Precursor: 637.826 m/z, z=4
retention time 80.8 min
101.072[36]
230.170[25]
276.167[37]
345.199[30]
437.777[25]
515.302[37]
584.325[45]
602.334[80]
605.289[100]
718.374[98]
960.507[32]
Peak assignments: y2+ +TR (276.17); y5+ +AEE (605.29); y6+ +L (718.37); y8+ +EL (960.51); b1+ +[TMT6plex]-D (345.20); b3+ +VA (515.30); b4+ +S (602.33); b4-H2O+ (584.33); imm(Q) (101.07); cleaved tag (230.17)
Best match: [TMT6plex]-DVASLSSQVQDTQELLAEETR
Probability correct: 90%
Mods: a TMT 6/10/11-plex tag on the N-terminus
Elemental formula: C103[13C]4H179N28[15N]O42
Bonds covered: 7 of 20
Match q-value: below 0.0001
Source protein: Myosin-11a isoform X1 (myh11a, A0A8M9QFE6)
Species: Danio rerio
Precursor neutral mass: 2547.275 Da
Residues the ladder does not order: V2-A3, L5-Q13, E14-L15, A17-E19, T20-R21

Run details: Sample species: Danio rerio. Digestion was done with trypsin. The experiment used Q Exactive as its mass spectrometer.